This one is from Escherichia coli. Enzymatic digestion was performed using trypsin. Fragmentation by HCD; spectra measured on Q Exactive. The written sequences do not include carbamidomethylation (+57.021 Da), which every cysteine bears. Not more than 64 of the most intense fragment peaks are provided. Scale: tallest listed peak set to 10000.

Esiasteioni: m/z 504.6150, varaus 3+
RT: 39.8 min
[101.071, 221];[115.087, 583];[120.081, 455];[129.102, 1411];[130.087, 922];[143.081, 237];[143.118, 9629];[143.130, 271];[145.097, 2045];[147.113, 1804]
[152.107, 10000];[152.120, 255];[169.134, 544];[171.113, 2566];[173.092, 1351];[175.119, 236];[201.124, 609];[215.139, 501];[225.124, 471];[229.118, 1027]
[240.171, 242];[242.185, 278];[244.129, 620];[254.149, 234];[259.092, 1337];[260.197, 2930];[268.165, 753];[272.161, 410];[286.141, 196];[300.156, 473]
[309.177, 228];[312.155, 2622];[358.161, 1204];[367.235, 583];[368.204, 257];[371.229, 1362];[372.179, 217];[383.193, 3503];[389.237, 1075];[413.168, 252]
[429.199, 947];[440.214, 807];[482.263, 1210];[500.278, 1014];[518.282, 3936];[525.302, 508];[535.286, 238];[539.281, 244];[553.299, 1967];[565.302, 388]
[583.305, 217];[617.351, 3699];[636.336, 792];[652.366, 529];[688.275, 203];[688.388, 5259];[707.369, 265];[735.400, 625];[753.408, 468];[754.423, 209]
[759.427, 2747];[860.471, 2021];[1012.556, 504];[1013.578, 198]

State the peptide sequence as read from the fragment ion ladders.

A neutral mass of 1510.823 Da follows from the precursor at m/z 504.6150 with charge 3+.

y ladder, starting at 19.018 for water plus a proton, read from the C-terminus:
y1 147.113: +128.095 = K
y2 260.197: +113.084 = L/I
y3 389.237: +129.040 = E
y4 518.282: +129.045 = E
y5 617.351: +99.069 = V
y6 688.388: +71.037 = A
y7 759.427: +71.039 = A
y8 860.471: +101.044 = T
Intact peptide (MH+) less the final y ion: 651.36 = unidentified residues

The b ions, taken from the N-terminus, build up from a proton (1.007):
b2 171.113: +170.106 = maybe A + V, or G + L/I; order not shown
b3 286.141: +115.028 = D
b(n) 482.263: +196.122 = maybe P + V; order not shown
b(n) 553.299: +71.036 = A
b(n) 652.366: +99.067 = V
b(n) 753.408: +101.042 = T

From these steps alone: <170.106>D<196.122>AVTAAVEELK. I and L are not distinguished.

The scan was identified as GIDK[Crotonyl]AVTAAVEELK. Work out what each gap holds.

The gap of 170.106 is GI, calculated 170.106.
The gap of 196.122 is K[Crotonyl], calculated 196.121.
Total: 1510.824 Da calculated, 1510.823 Da from the precursor.

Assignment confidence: 99%
Interpreted peaks:
ion	m/z
int. AA-CO	115.09
y1-H2O	129.10
y1-NH3	130.09
int. AA	143.08
a2	143.12
int. TA-CO	145.10
y1	147.11
b2	171.11
int. TA	173.09
int. VT	201.12
int. ID	229.12
int. K[Crotonyl]A-CO	240.17
y2-H2O	242.19
int. TAA	244.13
int. AVT-H2O	254.15
int. EE	259.09
y2	260.20
int. K[Crotonyl]A	268.17
int. AVT	272.16
b3	286.14
int. AVE	300.16
y5^2+	309.18
int. DK[Crotonyl]	312.16
int. VEE	358.16
int. K[Crotonyl]AV	367.24
b7-H2O^2+	368.20
y3-H2O	371.23
int. EEL	372.18
int. DK[Crotonyl]A	383.19
y3	389.24
int. AVEE	429.20
b4	482.26
y4	518.28
a5	525.30
b5-H2O	535.29
b5	553.30
y5	617.35
b6	652.37
y6	688.39
b7-H2O	735.40
b7	753.41
y7	759.43
y8	860.47